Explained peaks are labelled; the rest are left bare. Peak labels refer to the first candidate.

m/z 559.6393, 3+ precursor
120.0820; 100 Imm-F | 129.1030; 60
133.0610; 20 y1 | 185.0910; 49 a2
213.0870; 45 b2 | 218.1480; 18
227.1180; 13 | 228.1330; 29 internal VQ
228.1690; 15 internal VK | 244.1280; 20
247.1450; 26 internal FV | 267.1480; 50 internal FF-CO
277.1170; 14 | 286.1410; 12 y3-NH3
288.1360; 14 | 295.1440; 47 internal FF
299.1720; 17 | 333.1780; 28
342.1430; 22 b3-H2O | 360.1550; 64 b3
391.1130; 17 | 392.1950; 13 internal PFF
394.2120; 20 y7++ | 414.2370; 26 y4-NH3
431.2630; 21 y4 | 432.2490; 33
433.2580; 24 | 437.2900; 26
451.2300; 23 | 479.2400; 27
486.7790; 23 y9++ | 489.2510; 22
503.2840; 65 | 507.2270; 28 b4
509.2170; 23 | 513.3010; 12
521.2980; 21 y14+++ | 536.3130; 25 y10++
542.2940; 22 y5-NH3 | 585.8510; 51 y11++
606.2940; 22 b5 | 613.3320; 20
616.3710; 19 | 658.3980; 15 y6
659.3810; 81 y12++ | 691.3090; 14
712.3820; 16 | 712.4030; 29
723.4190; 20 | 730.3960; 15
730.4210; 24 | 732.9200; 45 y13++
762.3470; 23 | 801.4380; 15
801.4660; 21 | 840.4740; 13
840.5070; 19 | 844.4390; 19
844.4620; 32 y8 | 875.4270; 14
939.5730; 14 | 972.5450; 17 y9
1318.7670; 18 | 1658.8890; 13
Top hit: DPFFVVKGEVQKAVN
Confidence: near certain, 99%
Competing matches: n/a
Molecular formula: C78H121N19O22
Calculated monoisotopic mass: 1675.8934 Da
Precursor error: +1.6 ppm
Matched intensity: 55%
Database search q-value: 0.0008
From protein: Syntaxin-6 (STX6, O43752)
Taxon: Homo sapiens
Order not shown by the fragments: V10-Q11, K12-V14

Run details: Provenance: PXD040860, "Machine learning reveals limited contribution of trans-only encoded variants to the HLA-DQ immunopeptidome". Species of origin: Homo sapiens. Sample conditions: run type: fraction series; strain: IHW09043; material: HLA-homozygous B lymphoblastoid cells; medium: RPMI with 15% fetal bovine serum and sodium pyruvate; extract: HLA-DQ-bound peptides (SPVL3 antibody affinity eluate); fraction: RP-HPLC fraction 22. Keep in mind that nobody digested this sample with a protease before measuring it. Note that the instrument was TripleTOF 5600.